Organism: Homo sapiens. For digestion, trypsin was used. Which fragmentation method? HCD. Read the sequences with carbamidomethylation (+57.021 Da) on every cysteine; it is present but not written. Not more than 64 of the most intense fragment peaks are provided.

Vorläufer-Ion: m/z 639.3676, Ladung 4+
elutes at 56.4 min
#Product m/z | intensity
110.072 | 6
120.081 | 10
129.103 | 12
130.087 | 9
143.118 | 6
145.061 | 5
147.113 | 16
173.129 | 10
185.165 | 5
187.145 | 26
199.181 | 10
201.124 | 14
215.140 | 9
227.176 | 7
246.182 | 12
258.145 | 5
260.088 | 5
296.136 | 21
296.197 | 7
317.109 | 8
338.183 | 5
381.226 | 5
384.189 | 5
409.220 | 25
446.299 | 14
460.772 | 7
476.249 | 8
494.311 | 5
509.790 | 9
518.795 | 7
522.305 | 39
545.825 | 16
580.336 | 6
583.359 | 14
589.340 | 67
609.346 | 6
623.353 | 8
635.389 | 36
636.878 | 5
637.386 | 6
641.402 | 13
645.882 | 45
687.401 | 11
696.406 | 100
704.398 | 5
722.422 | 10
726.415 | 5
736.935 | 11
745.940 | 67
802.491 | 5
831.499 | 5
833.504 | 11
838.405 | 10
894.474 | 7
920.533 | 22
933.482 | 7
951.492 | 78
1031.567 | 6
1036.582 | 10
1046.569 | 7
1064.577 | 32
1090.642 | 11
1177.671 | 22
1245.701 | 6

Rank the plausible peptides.
ASHILISGDGLVTLSGLSHLHSLVK
Estimated probability: 99%

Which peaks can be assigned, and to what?
110.07 = imm H, 129.10 = y1-H2O, 130.09 = y1-NH3, 145.06 = int(SG), 147.11 = y1, 173.13 = int(IS-CO), 199.18 = int(IL-CO), 201.12 = int(IS), 215.14 = y4-NH3²⁺, 227.18 = int(IL), 246.18 = y2, 258.15 = int(ISG), 260.09 = int(SGD), 296.14 = b3, 317.11 = int(SGDG), 338.18 = int(SHI), 381.23 = a4, 409.22 = b4, 446.30 = y4, 460.77 = y8²⁺, 476.25 = b10²⁺, 494.31 = a5, 522.31 = b5, 545.83 = y10²⁺, 580.34 = y11-H2O²⁺, 583.36 = y5, 589.34 = y11²⁺, 635.39 = b6, 636.88 = y12-H2O²⁺, 645.88 = y12²⁺, 687.40 = y13-H2O²⁺, 696.41 = y13²⁺, 722.42 = b7, 736.94 = y14-H2O²⁺, 745.94 = y14²⁺, 802.49 = y15²⁺, 833.50 = y7, 894.47 = b9, 920.53 = y8, 933.48 = b10-H2O, 951.49 = b10, 1036.58 = a11, 1046.57 = b11-H2O, 1064.58 = b11, 1090.64 = y10, 1177.67 = y11

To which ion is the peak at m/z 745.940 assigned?
Ion y14²⁺ is the peak at m/z 745.940: the last 14 residues (VTLSGLSHLHSLVK), charge 2+.